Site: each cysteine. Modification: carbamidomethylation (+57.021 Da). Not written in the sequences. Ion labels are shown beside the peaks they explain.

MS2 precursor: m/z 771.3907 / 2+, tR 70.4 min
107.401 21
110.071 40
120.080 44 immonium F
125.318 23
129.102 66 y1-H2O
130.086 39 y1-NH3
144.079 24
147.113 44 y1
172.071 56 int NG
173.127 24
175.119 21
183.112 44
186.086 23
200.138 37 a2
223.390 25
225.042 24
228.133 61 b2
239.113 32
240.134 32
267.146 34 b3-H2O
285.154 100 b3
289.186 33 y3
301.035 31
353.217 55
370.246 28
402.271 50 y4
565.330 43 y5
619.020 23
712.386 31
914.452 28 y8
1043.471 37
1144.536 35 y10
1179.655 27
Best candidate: INGLTESDFYLAAK - firm
Modified residues: none
Elemental formula: C70H108N16O23
Calculated mass: 1540.7773 Da
Protein match: Putative pterin-4-alpha-carbinolamine dehydratase (NITMOv2_0037, A0A0K2G692)
Position in protein: 90-103
Organism: Nitrospira moscoviensis
Residues the ladder does not order: I1-N2, T5-E6, S7-F9

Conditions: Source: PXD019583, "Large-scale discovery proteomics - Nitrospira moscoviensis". Sample source (organism): Nitrospira moscoviensis. Sample conditions: run type: fraction series; strain: M-1; genome: NZ_CP011801.1; material: cells; medium: NOB mineral salts medium with nitrite; setting: membrane bioreactor, steady state; extract: soluble protein fraction, high pH reversed-phase fractionated; fraction: high pH fraction 8. Protease: trypsin. The instrument used was Q Exactive.